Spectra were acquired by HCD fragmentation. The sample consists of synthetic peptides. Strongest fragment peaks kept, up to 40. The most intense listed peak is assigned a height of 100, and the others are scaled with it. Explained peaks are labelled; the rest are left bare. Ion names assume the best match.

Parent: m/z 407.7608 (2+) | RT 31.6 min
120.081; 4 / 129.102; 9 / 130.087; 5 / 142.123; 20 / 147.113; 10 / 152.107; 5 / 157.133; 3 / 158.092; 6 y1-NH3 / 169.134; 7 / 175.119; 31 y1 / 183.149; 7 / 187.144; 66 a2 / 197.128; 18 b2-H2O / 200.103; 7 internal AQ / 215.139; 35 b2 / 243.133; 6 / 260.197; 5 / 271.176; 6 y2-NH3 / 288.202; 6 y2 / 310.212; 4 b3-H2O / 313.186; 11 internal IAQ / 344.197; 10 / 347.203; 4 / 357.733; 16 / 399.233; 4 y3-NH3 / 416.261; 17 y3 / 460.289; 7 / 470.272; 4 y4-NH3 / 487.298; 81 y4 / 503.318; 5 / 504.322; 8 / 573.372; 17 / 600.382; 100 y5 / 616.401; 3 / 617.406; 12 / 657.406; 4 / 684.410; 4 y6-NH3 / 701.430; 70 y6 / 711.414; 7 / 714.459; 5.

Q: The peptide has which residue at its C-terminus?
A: R, arginine.

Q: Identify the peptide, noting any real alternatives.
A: ITIAQIR
Match probability: 0.99
Other possibilities: none close

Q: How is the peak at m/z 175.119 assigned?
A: The ion observed at m/z 175.119 is y1. It represents the last residue (R), charge 1+.

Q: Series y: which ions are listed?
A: y1, y2, y3, y4, y5 and y6.

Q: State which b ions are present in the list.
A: b2.

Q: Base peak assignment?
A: Ion y5 is the peak at m/z 600.382: the last 5 residues (IAQIR), charge 1+.